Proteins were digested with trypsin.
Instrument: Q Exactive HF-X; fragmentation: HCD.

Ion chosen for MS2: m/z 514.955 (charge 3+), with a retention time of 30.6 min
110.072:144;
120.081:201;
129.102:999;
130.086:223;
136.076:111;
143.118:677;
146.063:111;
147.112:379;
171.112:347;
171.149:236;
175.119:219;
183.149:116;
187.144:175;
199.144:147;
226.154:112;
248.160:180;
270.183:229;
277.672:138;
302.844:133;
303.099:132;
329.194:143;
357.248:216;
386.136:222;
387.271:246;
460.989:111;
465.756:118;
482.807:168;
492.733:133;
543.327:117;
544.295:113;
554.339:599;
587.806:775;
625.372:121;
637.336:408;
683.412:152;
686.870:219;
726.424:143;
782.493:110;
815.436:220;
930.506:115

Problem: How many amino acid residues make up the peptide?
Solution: Number of residues: 15.

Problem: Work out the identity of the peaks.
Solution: y(1)-H2O = 129.10, y(1)-NH3 = 130.09, a(2) = 143.12, y(1) = 147.11, b(2) = 171.11, internal VV-CO = 171.15, internal VV = 199.14, b(3) = 270.18, y(3) = 357.25, b(10)(2+) = 465.76, y(10)(2+) = 544.30, y(11)(2+) = 587.81, y(12)(2+) = 637.34, y(13)(2+) = 686.87, y(7) = 815.44, b(10) = 930.51

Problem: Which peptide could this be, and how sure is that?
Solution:
- GLVVSGSKDSQQPIK (prob. 0.99)

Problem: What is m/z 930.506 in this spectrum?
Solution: Peak at m/z 930.506, assigned b(10): the first 10 residues (GLVVSGSKDS), charge 1+.

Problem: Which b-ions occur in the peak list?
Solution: b2, b3 and b10.

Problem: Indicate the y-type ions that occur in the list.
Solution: y1, y3, y7, y10, y11, y12 and y13.

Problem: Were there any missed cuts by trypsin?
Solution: Yes: after K8 (1 in all).